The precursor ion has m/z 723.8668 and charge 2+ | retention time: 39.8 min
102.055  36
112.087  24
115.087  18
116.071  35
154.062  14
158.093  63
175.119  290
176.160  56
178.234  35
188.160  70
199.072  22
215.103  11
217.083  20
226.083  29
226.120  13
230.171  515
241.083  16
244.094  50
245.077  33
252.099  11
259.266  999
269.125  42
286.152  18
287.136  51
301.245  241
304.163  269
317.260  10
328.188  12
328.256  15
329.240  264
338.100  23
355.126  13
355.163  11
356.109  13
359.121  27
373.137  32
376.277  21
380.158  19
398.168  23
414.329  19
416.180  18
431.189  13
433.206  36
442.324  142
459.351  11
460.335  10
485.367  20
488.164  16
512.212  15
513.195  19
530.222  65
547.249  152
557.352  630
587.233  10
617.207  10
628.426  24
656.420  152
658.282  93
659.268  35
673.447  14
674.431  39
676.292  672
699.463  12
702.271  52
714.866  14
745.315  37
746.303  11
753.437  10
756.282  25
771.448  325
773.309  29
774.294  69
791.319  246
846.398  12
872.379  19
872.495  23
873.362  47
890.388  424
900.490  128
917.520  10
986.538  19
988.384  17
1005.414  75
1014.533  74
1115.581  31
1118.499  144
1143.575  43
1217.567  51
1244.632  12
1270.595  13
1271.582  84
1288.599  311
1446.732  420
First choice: (+229.16)-VLDVN(+0.98)ENEER (99%)
Modifications: a TMT 6/10/11-plex tag on the N-terminus and deamidation on N5 | Elemental formula: C57[13C]4H100N15[15N]O24 | Mass error: -0.7 ppm | Intensity explained: 73% | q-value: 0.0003 | Neutral mass: 1445.719 Da
Peaks accounted for:
102.06 immonium E
112.09 immonium R-NH3
158.09 y1-NH3
175.12 y1
215.10 internal-DV
217.08 internal-N(+0.98)E-CO
226.08 internal-EN-H2O
230.17 intact tag
244.09 internal-EN
245.08 internal-N(+0.98)E
286.15 y2-H2O
287.14 y2-NH3
301.25 a1
304.16 y2
328.19 internal-LDV
329.24 b1
355.13 internal-ENE-H2O
359.12 internal-N(+0.98)EN
373.14 internal-ENE
414.33 a2
416.18 y3-NH3
433.21 y3
442.32 b2
488.16 internal-N(+0.98)ENE
530.22 y4-NH3
547.25 y4
557.35 b3
628.43 a4
656.42 b4
658.28 y5-H2O
659.27 y5-NH3
676.29 y5
714.87 precursor-H2O++
753.44 b5-H2O
771.45 b5
773.31 y6-H2O
774.29 y6-NH3
791.32 y6
872.38 y7-H2O
872.50 a6
873.36 y7-NH3
890.39 y7
900.49 b6
986.54 a7
988.38 y8-NH3
1005.41 y8
1014.53 b7
1115.58 a8
1118.50 y9
1143.58 b8
1446.73 precursor

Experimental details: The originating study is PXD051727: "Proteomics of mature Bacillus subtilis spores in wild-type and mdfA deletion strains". Organism: Bacillus subtilis PY79. Experimental condition: strain: PY79; material: mature spores; extract: high pH reversed-phase peptide fraction; fraction: 1. For digestion, trypsin was used. Source instrument: Orbitrap Fusion.